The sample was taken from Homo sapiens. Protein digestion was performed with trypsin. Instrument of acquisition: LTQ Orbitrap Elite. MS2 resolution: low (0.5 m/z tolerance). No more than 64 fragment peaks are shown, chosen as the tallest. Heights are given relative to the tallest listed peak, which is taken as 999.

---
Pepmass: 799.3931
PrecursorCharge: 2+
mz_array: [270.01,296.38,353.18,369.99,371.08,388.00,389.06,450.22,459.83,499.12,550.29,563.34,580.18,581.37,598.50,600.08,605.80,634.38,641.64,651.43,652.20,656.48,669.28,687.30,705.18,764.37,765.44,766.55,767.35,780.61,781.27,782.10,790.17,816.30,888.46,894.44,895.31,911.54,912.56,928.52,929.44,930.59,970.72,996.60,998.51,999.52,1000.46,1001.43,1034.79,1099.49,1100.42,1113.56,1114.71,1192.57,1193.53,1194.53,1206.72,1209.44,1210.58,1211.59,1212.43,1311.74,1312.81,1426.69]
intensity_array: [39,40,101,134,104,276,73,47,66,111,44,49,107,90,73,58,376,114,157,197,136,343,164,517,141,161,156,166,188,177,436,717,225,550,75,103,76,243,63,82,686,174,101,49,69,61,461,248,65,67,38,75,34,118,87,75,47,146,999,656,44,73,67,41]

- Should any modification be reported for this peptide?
  Affirmative: a heavy SILAC label on K15.

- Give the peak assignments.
  499.12 is y4 | 687.30 is y6 | 816.30 is y7 | 929.44 is y8 | 1000.46 is y9 | 1113.56 is y10 | 1210.58 is y11 | 605.80 is y11++ | 1311.74 is y12 | 656.48 is y12++ | 388.00 is b4 | 669.28 is b7 | 911.54 is b9 | 998.51 is b10 | 1099.49 is b11 | 1192.57 is y11-H2O | 270.01 is b3-NH3 | 369.99 is b4-H2O | 580.18 is b6-H2O | 764.37 is b8-H2O | 894.44 is b9-NH3 | 790.17 is parent-H2O++ | 389.06 is b4 iso1 | 895.31 is b9-NH3 iso1 | 912.56 is b9 iso1 | 930.59 is y8 iso1 | 1001.43 is y9 iso1 | 1100.42 is b11 iso1 | 1114.71 is y10 iso1 | 1211.59 is y11 iso1 | 1312.81 is y12 iso1

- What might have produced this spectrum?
  GNDTPLALESTNTEK[+8.0142] (prob. 0.99)

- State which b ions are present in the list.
  b4, b7, b9, b10 and b11.